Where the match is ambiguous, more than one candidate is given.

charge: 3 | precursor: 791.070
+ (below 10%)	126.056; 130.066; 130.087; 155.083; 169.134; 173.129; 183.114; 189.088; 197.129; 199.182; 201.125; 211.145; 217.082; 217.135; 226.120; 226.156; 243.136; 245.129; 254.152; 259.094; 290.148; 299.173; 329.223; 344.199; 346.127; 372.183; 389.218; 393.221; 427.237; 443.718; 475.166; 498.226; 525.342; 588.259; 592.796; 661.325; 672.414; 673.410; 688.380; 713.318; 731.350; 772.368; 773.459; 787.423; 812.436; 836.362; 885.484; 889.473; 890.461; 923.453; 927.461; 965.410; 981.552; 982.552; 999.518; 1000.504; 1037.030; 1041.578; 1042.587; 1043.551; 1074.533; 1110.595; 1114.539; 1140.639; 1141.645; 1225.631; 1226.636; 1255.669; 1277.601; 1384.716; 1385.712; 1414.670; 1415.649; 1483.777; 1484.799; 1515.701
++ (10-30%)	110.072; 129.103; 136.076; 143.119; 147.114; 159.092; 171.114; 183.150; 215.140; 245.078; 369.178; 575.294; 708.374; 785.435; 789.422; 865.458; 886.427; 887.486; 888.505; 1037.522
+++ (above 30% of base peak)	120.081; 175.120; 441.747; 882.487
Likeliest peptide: GIQPFVTLTHYDIPQELEDR, probability 0.99
Bonds covered: 11 of 19 | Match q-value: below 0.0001 | Observed mass: 2370.188 Da
Fragment annotation: immonium H at 110.072 | immonium F at 120.081 | immonium Y at 136.076 | a2 at 143.119 | b2 at 171.114 | y1 at 175.120 | y2 at 290.148 | b3 at 299.173 | internal PFV at 344.199 | y7++ at 443.718 | y5 at 661.325 | y7 at 886.427 | y8 at 999.518 | y17++ at 1037.030 | y9 at 1114.539 | y10 at 1277.601 | y11 at 1414.670 | y12 at 1515.701
Probable co-eluting peptide: SEEELISLDDYIENM(ox)GENQK, 3+, precursor 791.35. Ions: y1 at 147.114 | b2 at 217.082 | b3 at 346.127 | y3 at 389.218 | b4 at 475.166 | y7 at 836.362 | y8 at 965.410

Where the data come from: The proteins underwent trypsin digestion. Acquired with HCD fragmentation.